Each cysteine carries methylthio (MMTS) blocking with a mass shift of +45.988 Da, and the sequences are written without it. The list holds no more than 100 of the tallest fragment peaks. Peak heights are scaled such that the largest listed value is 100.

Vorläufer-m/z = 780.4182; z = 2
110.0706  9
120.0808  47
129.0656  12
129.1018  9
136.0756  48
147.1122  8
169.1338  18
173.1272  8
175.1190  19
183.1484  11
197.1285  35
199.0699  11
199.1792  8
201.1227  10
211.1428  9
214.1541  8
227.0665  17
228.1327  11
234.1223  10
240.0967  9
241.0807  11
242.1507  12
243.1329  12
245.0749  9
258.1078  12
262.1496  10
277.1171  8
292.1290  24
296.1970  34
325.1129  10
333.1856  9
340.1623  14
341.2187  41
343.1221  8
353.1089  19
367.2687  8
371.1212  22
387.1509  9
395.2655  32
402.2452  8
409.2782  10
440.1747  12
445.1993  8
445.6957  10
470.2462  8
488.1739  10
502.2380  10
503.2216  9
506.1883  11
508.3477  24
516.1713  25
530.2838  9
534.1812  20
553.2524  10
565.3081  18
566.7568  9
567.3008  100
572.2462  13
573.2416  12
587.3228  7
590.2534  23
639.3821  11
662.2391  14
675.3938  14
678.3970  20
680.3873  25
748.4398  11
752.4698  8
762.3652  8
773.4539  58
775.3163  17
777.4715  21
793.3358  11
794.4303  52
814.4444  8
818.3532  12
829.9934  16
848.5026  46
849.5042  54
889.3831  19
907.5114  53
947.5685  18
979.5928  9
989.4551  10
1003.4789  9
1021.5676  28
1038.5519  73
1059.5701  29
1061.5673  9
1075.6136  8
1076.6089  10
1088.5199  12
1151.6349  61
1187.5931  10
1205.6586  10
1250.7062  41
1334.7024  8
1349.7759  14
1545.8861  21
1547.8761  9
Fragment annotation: 175.1190 y(1) +R; 402.2452 y(4) +AGV; 565.3081 y(5) +Y; 678.3970 y(6) +I; 777.4715 y(7) +V; 848.5026 y(8) +A; 947.5685 y(9) +V; 1075.6136 y(10) +Q; 136.0756 imm. Y; 1076.6089 y(10) isotope
Candidate peptides: {"[Acetyl]-AIEEQVAVIYAGVR": "90%"}
Precursor error: -8.8 ppm
Share of listed intensity explained: 12%
Bond coverage: 8 of 13
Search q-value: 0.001

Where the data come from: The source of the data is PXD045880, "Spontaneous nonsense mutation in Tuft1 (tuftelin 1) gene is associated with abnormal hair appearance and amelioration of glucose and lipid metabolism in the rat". Sample organism: Rattus norvegicus. Sample details: strain: BXH6 recombinant inbred; material: liver; genotype: Tuft1 nonsense mutant. The peptides result from digestion with trypsin. Setup: Orbitrap Exploris 480, HCD.